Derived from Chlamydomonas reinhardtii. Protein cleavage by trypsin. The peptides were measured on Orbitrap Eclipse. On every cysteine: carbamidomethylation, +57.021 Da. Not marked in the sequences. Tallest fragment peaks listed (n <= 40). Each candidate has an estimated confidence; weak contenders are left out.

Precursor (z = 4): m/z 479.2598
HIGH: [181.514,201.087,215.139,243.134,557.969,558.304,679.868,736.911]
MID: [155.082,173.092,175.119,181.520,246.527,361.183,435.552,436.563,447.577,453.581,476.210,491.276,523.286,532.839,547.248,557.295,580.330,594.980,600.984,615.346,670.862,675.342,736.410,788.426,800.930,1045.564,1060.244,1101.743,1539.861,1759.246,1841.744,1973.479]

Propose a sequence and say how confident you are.
LEAELEALKELKADADR, probability 99%

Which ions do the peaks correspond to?
173.092 -> int(EA-CO) | 175.119 -> y1 | 201.087 -> int(EA) | 215.139 -> a2 | 243.134 -> b2 | 361.183 -> y3 | 453.581 -> y12³⁺ | 476.210 -> y4 | 491.276 -> y13³⁺ | 523.286 -> y9²⁺ | 547.248 -> y5 | 557.969 -> y15³⁺ | 558.304 -> y15³⁺ M+1 | 600.984 -> y16³⁺ | 615.346 -> y11²⁺ | 670.862 -> y12-H2O²⁺ | 675.342 -> y6 | 679.868 -> y12²⁺ | 736.410 -> y13²⁺ | 736.911 -> y13²⁺ M+1 | 788.426 -> y7 | 800.930 -> y14²⁺ | 1045.564 -> y9

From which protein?
Flagellar associated protein (CHLRE_02g077600v5, A0A2K3E0D7), residues 603 to 619.

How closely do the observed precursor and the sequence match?
The calculated m/z comes out at 479.2599, for an error of -0.2 ppm.